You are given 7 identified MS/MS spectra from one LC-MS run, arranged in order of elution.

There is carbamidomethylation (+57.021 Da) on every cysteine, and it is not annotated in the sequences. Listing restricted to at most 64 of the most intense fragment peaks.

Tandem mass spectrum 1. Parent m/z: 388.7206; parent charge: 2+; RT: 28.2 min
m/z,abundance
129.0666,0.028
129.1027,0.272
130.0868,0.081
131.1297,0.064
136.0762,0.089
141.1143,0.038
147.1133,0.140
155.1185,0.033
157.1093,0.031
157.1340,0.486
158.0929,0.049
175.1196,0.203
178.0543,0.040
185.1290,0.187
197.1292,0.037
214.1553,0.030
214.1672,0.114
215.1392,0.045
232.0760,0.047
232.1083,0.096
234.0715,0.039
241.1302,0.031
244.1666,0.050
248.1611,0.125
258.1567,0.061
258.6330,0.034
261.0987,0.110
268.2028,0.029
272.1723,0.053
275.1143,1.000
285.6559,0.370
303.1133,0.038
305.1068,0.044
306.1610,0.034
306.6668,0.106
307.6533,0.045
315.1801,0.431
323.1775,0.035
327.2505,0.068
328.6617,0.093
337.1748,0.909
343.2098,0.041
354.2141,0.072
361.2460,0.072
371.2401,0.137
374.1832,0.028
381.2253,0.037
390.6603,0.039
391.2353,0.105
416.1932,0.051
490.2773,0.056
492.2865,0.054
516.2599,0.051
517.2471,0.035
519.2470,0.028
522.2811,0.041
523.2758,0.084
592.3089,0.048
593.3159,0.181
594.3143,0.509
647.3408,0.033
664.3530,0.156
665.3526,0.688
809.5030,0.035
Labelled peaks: 157.1340 -> a2; 129.1027 -> y1-H2O; 185.1290 -> b2; 147.1133 -> y1; 248.1611 -> y2; 130.0868 -> y1-NH3; 361.2460 -> y3; 416.1932 -> b4; 592.3089 -> y5; 323.1775 -> y6-H2O++
First choice: LAACLTK
Confidence: 90%

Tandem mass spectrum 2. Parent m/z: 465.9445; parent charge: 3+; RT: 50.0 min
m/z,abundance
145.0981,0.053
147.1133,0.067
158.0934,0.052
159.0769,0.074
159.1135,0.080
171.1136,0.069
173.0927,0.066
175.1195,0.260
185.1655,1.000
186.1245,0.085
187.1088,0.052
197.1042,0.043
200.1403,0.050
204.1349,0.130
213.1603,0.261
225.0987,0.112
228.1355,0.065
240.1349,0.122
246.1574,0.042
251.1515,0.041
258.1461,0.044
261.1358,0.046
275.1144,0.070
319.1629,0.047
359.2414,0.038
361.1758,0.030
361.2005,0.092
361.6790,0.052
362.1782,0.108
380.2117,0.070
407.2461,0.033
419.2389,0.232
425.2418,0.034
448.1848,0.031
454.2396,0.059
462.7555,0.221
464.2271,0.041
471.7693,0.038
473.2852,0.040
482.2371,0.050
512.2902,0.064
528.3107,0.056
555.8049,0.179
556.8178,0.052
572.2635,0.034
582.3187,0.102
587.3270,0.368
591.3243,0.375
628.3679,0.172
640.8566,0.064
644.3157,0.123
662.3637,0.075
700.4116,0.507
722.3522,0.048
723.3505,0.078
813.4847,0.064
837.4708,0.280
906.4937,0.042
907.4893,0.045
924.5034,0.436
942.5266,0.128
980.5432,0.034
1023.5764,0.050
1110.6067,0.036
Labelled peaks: 185.1655 -> a2; 213.1603 -> b2; 628.3679 -> y6; 204.1349 -> y2; 942.5266 -> y9; 186.1245 -> y2-H2O; 147.1133 -> y1; 228.1355 -> internal VAG; 813.4847 -> y8; 528.3107 -> y10++; 556.8178 -> y11++; 187.1088 -> y2-NH3; 319.1629 -> y3; 471.7693 -> y9++; 425.2418 -> internal PLVD; 407.2461 -> y8++
First choice: IVAGLEGKPLVDGK
Confidence: 99%
Likely co-fragmented peptide: LVASVSHLNNLAR/3 at m/z 465.27, with 175.1195 -> y1; 246.1574 -> y2; 359.2414 -> y3; 473.2852 -> y4; 587.3270 -> y5; 700.4116 -> y6; 837.4708 -> y7; 924.5034 -> y8; 1023.5764 -> y9; 1110.6067 -> y10

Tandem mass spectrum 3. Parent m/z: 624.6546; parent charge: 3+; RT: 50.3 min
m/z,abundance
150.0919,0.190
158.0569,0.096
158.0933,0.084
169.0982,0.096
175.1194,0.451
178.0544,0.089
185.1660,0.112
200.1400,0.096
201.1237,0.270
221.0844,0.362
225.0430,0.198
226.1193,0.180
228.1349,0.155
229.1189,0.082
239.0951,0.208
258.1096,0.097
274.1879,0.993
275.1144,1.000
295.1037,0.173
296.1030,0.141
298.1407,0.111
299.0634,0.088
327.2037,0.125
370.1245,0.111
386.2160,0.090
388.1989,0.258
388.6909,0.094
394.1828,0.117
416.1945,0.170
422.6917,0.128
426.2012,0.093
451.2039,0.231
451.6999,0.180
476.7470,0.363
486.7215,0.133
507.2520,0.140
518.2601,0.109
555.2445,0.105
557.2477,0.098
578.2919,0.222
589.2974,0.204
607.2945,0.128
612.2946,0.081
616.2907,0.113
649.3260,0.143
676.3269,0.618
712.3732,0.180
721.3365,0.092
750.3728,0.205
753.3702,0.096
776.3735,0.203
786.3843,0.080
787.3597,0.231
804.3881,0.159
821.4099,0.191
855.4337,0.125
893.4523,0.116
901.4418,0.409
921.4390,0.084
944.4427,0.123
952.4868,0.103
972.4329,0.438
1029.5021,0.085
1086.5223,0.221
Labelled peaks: 175.1194 -> y1; 578.2919 -> y6; 750.3728 -> y8; 821.4099 -> y9; 804.3881 -> y9-NH3; 228.1349 -> b2; 649.3260 -> y7; 507.2520 -> y5; 327.2037 -> b3; 200.1400 -> a2; 158.0933 -> y1-NH3
First choice: QVVVPAEQEAATAASTSGR
Confidence: 90%

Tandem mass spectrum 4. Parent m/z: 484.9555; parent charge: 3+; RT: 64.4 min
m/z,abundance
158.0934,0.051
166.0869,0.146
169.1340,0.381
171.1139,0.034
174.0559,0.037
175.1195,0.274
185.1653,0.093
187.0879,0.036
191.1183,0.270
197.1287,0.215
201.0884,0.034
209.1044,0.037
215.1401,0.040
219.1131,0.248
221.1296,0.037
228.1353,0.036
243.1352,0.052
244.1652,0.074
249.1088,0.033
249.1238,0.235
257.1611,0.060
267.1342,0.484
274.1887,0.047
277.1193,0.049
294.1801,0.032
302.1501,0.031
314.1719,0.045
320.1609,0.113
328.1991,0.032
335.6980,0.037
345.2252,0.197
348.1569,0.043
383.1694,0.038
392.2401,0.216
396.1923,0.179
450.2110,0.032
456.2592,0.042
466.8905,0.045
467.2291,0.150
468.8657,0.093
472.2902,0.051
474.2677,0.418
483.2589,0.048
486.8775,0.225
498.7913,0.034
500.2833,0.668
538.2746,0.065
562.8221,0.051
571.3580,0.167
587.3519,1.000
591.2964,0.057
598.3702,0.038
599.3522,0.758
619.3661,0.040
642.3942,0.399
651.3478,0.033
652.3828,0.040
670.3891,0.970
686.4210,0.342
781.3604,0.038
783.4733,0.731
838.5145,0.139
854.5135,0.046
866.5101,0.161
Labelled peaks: 587.3519 -> y5; 670.3891 -> b6; 599.3522 -> b5; 783.4733 -> y7; 500.2833 -> b4; 474.2677 -> y4; 642.3942 -> a6; 169.1340 -> internal PV-CO; 686.4210 -> y6; 175.1195 -> y1; 392.2401 -> y7++; 197.1287 -> internal PV; 345.2252 -> y3; 571.3580 -> a5; 866.5101 -> b8; 838.5145 -> a8; 257.1611 -> y2-NH3; 243.1352 -> internal IE; 472.2902 -> a4; 158.0934 -> y1-NH3; 483.2589 -> b4-NH3; 274.1887 -> y2; 854.5135 -> y8; 314.1719 -> internal IEA; 456.2592 -> y4-H2O; 652.3828 -> b6-H2O; 215.1401 -> internal LT; 335.6980 -> b6++; 171.1139 -> internal VA; 201.0884 -> internal EA; 294.1801 -> y5++; 328.1991 -> y3-NH3
First choice: RLTEVAPVIEAVR
Confidence: 99%

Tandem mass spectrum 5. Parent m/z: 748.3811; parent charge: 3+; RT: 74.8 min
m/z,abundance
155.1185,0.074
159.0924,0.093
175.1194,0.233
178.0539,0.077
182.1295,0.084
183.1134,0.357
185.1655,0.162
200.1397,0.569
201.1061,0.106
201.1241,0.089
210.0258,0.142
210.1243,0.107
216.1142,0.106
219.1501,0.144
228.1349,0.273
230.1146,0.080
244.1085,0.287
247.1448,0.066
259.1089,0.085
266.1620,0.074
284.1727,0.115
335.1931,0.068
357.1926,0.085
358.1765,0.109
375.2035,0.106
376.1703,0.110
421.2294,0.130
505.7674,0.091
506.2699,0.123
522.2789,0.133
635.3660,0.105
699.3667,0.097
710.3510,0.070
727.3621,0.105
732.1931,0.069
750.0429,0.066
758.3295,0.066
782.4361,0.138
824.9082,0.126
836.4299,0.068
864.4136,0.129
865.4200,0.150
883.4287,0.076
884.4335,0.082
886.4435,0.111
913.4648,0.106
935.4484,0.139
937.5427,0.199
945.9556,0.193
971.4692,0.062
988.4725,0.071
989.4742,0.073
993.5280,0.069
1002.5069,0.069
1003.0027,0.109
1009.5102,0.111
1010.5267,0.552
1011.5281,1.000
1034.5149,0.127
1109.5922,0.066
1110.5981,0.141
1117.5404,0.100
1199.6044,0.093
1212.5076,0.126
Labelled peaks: 200.1397 -> a2; 1010.5267 -> y8; 228.1349 -> b2; 782.4361 -> y6; 522.2789 -> y4; 421.2294 -> y3; 284.1727 -> y2; 376.1703 -> internal PMF; 358.1765 -> b3-NH3; 210.1243 -> b2-H2O; 375.2035 -> b3; 913.4648 -> y7; 635.3660 -> y5; 727.3621 -> internal PMFITH; 505.7674 -> y8++; 357.1926 -> b3-H2O; 266.1620 -> y2-H2O; 989.4742 -> b10-H2O iso1; 988.4725 -> b10-H2O; 1109.5922 -> y9
First choice: QVFVTSADGTQVPMFITHHK
Confidence: 99%

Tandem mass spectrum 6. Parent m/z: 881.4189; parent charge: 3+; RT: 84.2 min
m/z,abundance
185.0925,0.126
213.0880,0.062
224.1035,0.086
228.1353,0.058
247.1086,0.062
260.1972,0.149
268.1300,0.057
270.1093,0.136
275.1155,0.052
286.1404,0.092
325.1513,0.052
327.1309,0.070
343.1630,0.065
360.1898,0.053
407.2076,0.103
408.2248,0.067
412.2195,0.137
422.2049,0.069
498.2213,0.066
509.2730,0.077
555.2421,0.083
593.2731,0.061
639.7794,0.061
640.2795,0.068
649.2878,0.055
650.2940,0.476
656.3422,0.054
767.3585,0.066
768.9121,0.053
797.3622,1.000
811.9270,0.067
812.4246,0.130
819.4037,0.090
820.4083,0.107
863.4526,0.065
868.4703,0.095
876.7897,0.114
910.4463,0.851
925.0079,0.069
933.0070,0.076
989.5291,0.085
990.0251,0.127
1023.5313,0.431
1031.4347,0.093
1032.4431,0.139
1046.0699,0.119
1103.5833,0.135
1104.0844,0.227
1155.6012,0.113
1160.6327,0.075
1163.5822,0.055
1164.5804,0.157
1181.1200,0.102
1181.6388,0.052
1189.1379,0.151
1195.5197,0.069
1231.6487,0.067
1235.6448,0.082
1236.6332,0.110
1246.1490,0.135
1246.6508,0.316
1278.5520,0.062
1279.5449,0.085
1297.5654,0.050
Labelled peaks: 185.0925 -> b2-H2O; 819.4037 -> y6; 509.2730 -> y4; 408.2248 -> y3; 1163.5822 -> y10; 656.3422 -> y5
First choice: TTVHEYGGGEYTLAGSTVYFTNFK
Confidence: 90%

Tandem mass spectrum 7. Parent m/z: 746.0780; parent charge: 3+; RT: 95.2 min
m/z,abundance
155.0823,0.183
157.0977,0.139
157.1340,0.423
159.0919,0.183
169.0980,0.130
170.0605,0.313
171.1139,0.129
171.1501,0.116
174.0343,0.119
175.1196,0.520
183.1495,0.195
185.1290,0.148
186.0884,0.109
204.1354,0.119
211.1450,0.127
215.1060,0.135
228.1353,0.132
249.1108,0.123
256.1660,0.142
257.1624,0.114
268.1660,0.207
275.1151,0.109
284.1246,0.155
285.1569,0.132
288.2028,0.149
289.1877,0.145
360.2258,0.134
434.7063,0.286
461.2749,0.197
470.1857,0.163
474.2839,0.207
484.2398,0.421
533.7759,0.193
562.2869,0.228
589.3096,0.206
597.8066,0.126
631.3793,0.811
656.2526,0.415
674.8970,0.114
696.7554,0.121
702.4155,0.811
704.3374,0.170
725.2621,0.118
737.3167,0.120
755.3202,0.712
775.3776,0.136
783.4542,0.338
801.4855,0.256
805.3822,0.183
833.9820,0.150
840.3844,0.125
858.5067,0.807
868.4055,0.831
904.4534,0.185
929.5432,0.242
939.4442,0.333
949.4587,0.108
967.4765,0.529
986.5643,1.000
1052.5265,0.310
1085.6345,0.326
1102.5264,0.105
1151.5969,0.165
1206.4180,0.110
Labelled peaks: 986.5643 -> y12; 631.3793 -> y7; 702.4155 -> y8; 858.5067 -> y10; 157.1340 -> a2; 783.4542 -> y18-NH3++; 939.4442 -> b10; 1085.6345 -> y13; 1052.5265 -> b11; 801.4855 -> y9; 929.5432 -> y11; 461.2749 -> y5; 183.1495 -> internal LP-CO; 1151.5969 -> b12; 470.1857 -> internal PADGE; 284.1246 -> internal PAD; 185.1290 -> b2; 289.1877 -> y3; 256.1660 -> internal VVG; 157.0977 -> internal VG; 360.2258 -> y4; 285.1569 -> internal VGAG; 228.1353 -> internal VGA; 169.0980 -> internal PA; 171.1139 -> internal VA; 211.1450 -> internal LP; 186.0884 -> internal GAG
First choice: ALPADGEADVIVVGAGVAGLTAAAK
Confidence: 99%

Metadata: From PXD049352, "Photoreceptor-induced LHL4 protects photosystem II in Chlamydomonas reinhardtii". Sample from Chlamydomonas reinhardtii. Mildly lysed cells crosslinked with DMTMM, thylakoids purified and separated by BN-PAGE; LHL4 bands excised, re-crosslinked, in-gel digested; 180 min LC gradient, Orbitrap Exploris 480, stepped HCD, charge 3-8. Protease used: trypsin. Measurements were performed with Orbitrap Exploris 480 as the instrument.